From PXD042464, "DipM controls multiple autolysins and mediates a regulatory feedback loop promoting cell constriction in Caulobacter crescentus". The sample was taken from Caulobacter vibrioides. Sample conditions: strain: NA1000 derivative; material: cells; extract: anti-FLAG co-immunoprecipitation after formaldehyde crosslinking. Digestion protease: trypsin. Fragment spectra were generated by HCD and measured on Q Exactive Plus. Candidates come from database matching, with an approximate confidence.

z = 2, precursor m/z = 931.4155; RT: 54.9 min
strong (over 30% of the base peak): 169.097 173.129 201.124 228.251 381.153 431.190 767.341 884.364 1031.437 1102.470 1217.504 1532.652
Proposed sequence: SLEPAFDAFSEAYDSGR 90%
Mods: none
Molecular formula: C82H116N20O30
Matched intensity: 80%
Neutral mass: 1860.816 Da
Order not fixed by the main ion series: S1-L2, P4-F6, S10-R17
Labelled peaks: 884.36 (y8), 1031.44 (y9 +F), 1102.47 (y10 +A), 1217.50 (y11 +D), 1532.65 (y14 +PAF), 201.12 (b2 +SL), 173.13 (a2), 169.10 (int PA), 431.19 (int PAFD)